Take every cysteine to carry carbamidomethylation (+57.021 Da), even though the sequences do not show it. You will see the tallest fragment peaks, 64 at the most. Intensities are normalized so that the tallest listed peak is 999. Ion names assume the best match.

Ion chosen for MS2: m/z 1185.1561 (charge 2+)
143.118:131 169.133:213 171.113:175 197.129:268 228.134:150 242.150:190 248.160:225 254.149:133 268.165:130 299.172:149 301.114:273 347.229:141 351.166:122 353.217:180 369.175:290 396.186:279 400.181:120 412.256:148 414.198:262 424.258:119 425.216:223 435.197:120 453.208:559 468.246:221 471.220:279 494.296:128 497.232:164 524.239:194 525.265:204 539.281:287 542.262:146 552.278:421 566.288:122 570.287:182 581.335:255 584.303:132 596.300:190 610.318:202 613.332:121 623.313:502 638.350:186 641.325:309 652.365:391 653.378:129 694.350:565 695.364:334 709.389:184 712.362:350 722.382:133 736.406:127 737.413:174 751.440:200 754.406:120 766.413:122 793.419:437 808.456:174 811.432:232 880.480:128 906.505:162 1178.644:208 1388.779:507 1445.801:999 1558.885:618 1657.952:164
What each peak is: 143.118 (a2) | 171.113 (b2) | 228.134 (b3) | 242.150 (int LQ) | 248.160 (y2) | 268.165 (int LGP) | 299.172 (b4) | 301.114 (int GAGD) | 347.229 (y3) | 412.256 (int LGLQ) | 453.208 (b6-H2O) | 471.220 (b6) | 494.296 (y4) | 552.278 (b7-H2O) | 570.287 (b7) | 581.335 (y5) | 613.332 (a8) | 623.313 (b8-H2O) | 638.350 (int PLGLQE) | 641.325 (b8) | 652.365 (y6) | 694.350 (b9-H2O) | 712.362 (b9) | 751.440 (y7) | 793.419 (b10-H2O) | 811.432 (b10) | 880.480 (y8) | 906.505 (b11-H2O) | 1178.644 (y11) | 1388.779 (y13) | 1445.801 (y14) | 1558.885 (y15) | 1657.952 (y16)
Candidate: GLGAGDVAAVLGPLGLQEVASFVTK [98%]
Mods: none; Molecular formula: C107H177N27O33; Error: -1.1 ppm; Intensity explained: 63%; Bond coverage: 18 of 24; Precursor neutral mass: 2368.298 Da

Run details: The sample derives from Homo sapiens. Fragmentation used: HCD.